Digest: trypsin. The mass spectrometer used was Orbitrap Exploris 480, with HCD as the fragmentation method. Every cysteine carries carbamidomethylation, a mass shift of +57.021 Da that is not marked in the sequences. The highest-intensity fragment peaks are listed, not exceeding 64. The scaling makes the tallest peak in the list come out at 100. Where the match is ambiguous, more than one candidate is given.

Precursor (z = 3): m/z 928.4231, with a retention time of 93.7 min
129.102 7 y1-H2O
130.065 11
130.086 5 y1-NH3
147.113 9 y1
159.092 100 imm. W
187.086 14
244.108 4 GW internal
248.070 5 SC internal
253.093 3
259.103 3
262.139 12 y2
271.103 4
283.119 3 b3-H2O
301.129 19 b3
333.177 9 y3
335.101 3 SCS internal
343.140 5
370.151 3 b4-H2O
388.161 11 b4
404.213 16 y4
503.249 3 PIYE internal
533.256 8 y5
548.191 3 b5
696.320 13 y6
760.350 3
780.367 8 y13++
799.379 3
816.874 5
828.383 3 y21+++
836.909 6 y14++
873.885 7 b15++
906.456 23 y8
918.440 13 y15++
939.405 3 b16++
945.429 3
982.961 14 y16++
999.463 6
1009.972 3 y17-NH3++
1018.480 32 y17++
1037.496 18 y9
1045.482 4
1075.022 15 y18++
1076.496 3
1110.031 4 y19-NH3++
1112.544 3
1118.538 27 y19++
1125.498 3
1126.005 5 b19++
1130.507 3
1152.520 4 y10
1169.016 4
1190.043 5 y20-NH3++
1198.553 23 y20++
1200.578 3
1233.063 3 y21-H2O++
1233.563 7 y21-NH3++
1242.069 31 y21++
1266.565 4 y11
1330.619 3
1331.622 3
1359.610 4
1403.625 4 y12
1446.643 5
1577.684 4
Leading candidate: GGWSCSLAEYIRHNDMPIYEAADK, firm
Modifications: only the fixed ones | Molecular formula: C121H179N33O39S2 | Monoisotopic mass: 2782.2479 Da | Backbone bonds with an ion: 20 of 23 | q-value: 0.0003 | Precursor neutral mass: 2782.247 Da | Termini: one end was not made by the enzyme | Residues the ladder does not order: G1-W3, P17-I18